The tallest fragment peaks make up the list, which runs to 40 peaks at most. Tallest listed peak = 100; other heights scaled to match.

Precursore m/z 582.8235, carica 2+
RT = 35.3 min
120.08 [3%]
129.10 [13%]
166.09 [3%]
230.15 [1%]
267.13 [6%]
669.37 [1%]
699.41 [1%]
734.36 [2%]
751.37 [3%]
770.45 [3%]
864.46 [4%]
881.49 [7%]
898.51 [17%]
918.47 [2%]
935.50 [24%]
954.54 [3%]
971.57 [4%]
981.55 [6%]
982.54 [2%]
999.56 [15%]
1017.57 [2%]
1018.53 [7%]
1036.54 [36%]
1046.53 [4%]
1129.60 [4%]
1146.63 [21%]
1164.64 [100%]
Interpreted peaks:
m/z 1164.64: precursor
m/z 1036.54: y9
m/z 935.50: y8
m/z 898.51: b8
m/z 999.56: b9
m/z 1018.53: y9-H2O
m/z 881.49: b8-NH3
m/z 981.55: b9-H2O
m/z 267.13: y2
m/z 971.57: a9
m/z 864.46: y7
m/z 120.08: Imm-F
m/z 751.37: y6
m/z 770.45: b7
m/z 166.09: y1
m/z 982.54: b9-NH3
m/z 918.47: y8-NH3
m/z 230.15: b2
m/z 699.41: b6
Best candidate: KTAIREAQTF
Confidence: very high, 99%
Lower-ranked matches: none
PTMs: none; Monoisotopic mass: 1163.6299 Da; Error: +2.2 ppm; Explained intensity: 83%; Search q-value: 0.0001; Protein: Tyrosine-protein kinase BAZ1B (BAZ1B, Q9UIG0); Protein positions: 1153-1162; Species: Homo sapiens

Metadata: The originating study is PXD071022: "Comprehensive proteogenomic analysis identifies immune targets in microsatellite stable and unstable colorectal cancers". Sampled organism(s): Homo sapiens. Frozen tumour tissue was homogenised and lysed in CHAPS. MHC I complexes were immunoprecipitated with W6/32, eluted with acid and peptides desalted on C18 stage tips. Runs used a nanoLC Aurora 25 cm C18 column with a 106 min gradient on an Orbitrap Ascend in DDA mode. Recorded for this sample: material: primary tumor tissue (colon); clinical group: colorectal adenocarcinoma; extract: HLA class I peptides (W6/32 immunoprecipitation). The experiment did not involve protease digestion of the sample. Source instrument: Orbitrap Ascend.